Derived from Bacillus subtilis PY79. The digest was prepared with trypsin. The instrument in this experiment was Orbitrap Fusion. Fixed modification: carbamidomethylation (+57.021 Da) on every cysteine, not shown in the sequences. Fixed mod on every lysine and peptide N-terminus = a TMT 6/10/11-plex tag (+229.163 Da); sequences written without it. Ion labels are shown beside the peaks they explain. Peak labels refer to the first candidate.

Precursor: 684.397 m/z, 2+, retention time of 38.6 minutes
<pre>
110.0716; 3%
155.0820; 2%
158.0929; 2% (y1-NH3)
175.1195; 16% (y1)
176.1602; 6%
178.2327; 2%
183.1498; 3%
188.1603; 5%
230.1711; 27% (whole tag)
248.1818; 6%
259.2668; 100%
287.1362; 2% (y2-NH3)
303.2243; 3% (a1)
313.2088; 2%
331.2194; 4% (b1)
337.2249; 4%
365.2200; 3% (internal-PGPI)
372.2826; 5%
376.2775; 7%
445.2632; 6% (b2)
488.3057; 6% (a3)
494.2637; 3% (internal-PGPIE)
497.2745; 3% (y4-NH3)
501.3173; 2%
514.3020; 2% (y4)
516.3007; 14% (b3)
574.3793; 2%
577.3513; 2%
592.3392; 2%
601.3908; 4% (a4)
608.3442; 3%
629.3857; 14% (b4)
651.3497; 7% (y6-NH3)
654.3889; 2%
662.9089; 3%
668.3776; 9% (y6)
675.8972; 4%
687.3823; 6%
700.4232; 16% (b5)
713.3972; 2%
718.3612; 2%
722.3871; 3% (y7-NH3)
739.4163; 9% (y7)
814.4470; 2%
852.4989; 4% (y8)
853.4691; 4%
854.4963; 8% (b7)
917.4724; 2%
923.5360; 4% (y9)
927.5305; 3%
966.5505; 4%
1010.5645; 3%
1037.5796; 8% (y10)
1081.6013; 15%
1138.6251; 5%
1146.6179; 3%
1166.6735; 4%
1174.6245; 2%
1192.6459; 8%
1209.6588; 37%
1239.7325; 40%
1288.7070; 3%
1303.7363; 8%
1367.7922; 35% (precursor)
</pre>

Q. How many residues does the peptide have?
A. Residues: 11.

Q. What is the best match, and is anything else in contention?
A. TNAIAPGPIER - very high, 99%

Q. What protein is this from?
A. Probable 2,4-dienoyl-CoA reductase [(2E)-enoyl-CoA-producing] (fadH, O34717), residues 179 to 189.